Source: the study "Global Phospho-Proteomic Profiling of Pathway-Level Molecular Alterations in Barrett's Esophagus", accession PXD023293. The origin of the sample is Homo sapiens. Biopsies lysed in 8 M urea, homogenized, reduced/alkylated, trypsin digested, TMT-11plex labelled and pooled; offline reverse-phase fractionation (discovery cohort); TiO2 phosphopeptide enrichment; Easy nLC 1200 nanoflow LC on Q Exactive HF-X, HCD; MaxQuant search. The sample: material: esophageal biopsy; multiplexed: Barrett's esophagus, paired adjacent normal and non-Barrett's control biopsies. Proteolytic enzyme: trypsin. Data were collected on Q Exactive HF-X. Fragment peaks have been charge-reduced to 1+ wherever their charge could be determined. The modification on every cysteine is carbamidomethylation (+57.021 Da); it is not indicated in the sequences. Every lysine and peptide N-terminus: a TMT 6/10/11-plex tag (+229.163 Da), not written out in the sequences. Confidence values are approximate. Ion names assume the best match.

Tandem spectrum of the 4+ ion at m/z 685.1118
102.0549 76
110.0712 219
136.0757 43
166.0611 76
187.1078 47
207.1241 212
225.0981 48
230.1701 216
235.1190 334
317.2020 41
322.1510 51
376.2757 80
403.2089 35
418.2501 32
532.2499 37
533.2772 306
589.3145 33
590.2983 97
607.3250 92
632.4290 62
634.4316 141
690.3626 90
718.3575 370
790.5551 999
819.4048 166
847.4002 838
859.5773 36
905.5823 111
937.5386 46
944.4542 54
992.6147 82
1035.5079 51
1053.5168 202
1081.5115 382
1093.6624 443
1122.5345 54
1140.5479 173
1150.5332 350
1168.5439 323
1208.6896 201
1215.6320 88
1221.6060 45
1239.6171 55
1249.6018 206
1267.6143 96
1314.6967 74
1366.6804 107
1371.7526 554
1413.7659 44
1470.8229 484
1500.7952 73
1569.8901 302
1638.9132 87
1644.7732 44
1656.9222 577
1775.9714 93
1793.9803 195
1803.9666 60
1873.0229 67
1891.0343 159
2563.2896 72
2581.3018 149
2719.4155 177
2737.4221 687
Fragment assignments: 102.0549 immonium E | 110.0712 immonium H | 136.0757 immonium Y | 187.1078 int. SV | 207.1241 int. PH-CO | 225.0981 int. HS | 230.1701 cleaved tag | 235.1190 int. PH | 317.2020 b1 | 322.1510 int. PHS | 376.2757 y1 | 418.2501 b2 | 532.2499 b8-H2O^2 | 533.2772 b3 | 590.2983 b4 | 690.3626 a5 | 718.3575 b5 | 790.5551 y3 | 819.4048 a6 | 847.4002 b6 | 905.5823 y4 | 944.4542 b7 | 992.6147 y5 | 1053.5168 a8 | 1081.5115 b8 | 1093.6624 y6 | 1140.5479 a9 | 1150.5332 b9-H2O | 1168.5439 b9 | 1208.6896 y7 | 1239.6171 a10 | 1249.6018 b10-H2O | 1267.6143 b10 | 1366.6804 b11 | 1371.7526 y8 | 1470.8229 y9 | 1569.8901 y10 | 1638.9132 y11-H2O | 1644.7732 b13 | 1656.9222 y11 | 1775.9714 y12-H2O | 1793.9803 y12 | 1873.0229 y13-H2O | 1891.0343 y13 | 2737.4221 precursor
Assignment: STDGQEPHSVVYDTSN(+0.98)GKK
Probability: 0.99
Chemical formula: C109[13C]12H192N27[15N]3O41
Explained intensity: 88%
Bonds covered: 17 of 18
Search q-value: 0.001
Species: Homo sapiens
Residues the ladder does not order: G17-K18